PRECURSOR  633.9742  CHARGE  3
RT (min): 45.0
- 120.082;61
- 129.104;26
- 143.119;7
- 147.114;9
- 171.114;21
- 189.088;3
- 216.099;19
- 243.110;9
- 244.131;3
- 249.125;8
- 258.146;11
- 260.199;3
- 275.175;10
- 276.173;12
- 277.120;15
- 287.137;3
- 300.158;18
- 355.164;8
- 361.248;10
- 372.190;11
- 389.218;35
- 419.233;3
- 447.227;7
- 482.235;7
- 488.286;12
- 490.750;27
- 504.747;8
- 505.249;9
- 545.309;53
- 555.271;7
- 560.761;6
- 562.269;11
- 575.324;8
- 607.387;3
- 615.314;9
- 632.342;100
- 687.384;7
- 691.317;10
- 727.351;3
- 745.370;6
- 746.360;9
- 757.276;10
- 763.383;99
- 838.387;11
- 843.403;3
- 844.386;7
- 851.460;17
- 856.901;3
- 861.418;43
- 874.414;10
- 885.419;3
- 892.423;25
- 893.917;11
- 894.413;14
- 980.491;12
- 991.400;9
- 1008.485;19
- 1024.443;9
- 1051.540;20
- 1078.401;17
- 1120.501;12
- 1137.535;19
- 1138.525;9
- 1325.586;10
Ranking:
* LGEFKN[Deamidated]GNFEMSGVNQK - likely
* LGEFKNGN[Deamidated]FEMSGVNQK - unlikely
Taxon: Homo sapiens
Ions assigned (top candidate):
y1 +K 147.114
y2 +Q 275.175
y3 +N 389.218
y4 +V 488.286
y5 +G 545.309
y6 +S 632.342
y7 +M 763.383
y8 +E 892.423
y12 1325.586
y13²⁺ +K 727.351
y16²⁺ +GEF 893.917
b2 +LG 171.114
b3 +E 300.158
b4 +F 447.227
b5 +K 575.324
b8 +N[Deamidated]GN 861.418
b9 +F 1008.485
b9²⁺ 504.747
b10 +E 1137.535
y1-H2O 129.104
y2-NH3 258.146
y3-NH3 372.190
y6-NH3 615.314
y7-H2O 745.370
y7-NH3 746.360
y8-H2O 874.414
b8-H2O 843.403
b8-NH3 844.386
b10-NH3 1120.501
b10-NH3²⁺ 560.761
a2 143.119
a4 419.233
a9 980.491
internal NQ 243.110
internal KN[Deamidated] 244.131
internal EF-CO 249.125
internal FK 276.173
internal EF 277.120
immonium F 120.082
b9²⁺ isotope 505.249
y16²⁺ isotope 894.413

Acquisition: Sample organism: Homo sapiens. For digestion, trypsin was used. How were the ions fragmented? By HCD.